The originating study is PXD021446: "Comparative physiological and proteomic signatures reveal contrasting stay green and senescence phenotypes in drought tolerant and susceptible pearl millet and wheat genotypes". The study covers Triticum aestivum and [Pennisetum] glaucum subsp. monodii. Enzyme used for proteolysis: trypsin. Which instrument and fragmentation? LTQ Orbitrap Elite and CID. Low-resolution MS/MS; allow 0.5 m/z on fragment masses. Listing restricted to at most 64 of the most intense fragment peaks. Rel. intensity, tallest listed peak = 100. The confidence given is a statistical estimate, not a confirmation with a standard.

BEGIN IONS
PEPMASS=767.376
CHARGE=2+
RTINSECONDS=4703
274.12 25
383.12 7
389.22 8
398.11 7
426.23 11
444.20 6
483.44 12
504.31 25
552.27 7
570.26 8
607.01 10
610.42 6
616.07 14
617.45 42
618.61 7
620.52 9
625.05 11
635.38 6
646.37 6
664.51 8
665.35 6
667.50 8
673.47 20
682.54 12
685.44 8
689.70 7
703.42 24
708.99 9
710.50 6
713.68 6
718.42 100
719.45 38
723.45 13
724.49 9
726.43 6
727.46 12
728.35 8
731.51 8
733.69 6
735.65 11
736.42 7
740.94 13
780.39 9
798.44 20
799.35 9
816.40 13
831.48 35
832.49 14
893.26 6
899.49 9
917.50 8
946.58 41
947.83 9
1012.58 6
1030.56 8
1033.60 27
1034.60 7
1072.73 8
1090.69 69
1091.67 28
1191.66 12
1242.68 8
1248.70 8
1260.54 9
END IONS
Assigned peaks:
* 274.12 = y2
* 389.22 = y3
* 504.31 = y4
* 617.45 = y5
* 718.42 = y6
* 831.48 = y7
* 946.58 = y8
* 1033.60 = y9
* 1090.69 = y10
* 1191.66 = y11
* 1248.70 = y12
* 625.05 = y12++
* 682.54 = y13++
* 444.20 = b5
* 703.42 = b8
* 816.40 = b9
* 917.50 = b10
* 1030.56 = b11
* 1260.54 = b13
* 616.07 = y12-H2O++
* 426.23 = b5-H2O
* 570.26 = b7-H2O
* 685.44 = b8-H2O
* 798.44 = b9-H2O
* 899.49 = b10-H2O
* 1012.58 = b11-H2O
* 1242.68 = b13-H2O
* 618.61 = y5 M+1
* 719.45 = y6 M+1
* 799.35 = b9-H2O M+1
* 832.49 = y7 M+1
* 1034.60 = y9 M+1
* 1091.67 = y10 M+1
Sequences that fit: {"GLDGTGSDITLDDVR": "99%"}
Elemental formula: C62H104N18O27; Theoretical neutral mass: 1532.7318 Da; Bond coverage: 12 of 14; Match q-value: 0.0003; Observed mass: 1532.737 Da; Residues whose order the peaks leave open: G1-L2, V14-R15